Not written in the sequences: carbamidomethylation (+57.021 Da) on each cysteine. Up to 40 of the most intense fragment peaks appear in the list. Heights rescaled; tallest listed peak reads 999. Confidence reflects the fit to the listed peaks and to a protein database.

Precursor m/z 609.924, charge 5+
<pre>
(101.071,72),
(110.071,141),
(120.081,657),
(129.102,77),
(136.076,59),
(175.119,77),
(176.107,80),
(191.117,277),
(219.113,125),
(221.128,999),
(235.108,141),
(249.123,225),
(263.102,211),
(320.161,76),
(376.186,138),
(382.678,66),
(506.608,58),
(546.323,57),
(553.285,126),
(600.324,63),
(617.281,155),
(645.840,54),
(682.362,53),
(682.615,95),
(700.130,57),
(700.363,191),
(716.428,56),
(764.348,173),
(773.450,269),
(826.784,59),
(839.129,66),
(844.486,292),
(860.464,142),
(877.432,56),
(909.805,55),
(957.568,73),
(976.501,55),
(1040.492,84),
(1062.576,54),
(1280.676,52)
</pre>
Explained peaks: imm. H 110.071, imm. F 120.081, imm. Y 136.076, y1 175.119, internal FA-CO 191.117, internal FA 219.113, a2 221.128, b2 249.123, b3 320.161, y6++ 382.678, y12+++ 506.608, y5-CH4SO 553.285, y5 617.281, b12-H2O++ 682.362, y6 764.348, y20+++ 826.784, y21+++ 860.464, y7 877.432, y8-CH4SO 976.501, y8 1040.492
Leading candidate: TFAFTGPNRYLLFHLVKYIFGM[+15.9949]THR
P(correct): 0.90
Modifications: oxidation on M22
Elemental formula: C146H213N37O33S
Share of listed intensity explained: 63%
Cleavages seen: 10 of 24
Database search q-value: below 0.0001
Protein: NADH dehydrogenase [ubiquinone] 1 alpha subcomplex subunit 9, mitochondrial (Ndufa9, Q9DC69)
Location: 262-286
Precursor neutral mass: 3044.584 Da

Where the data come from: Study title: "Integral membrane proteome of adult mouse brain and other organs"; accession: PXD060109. The sample under study is from Mus musculus. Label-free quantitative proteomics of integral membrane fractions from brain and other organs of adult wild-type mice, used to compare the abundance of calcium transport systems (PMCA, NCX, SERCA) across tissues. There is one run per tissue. Conditions of this sample: genotype: wild type; material: heart; extract: integral membrane fraction (carbonate-extracted); time: adult. The proteins had been digested by trypsin.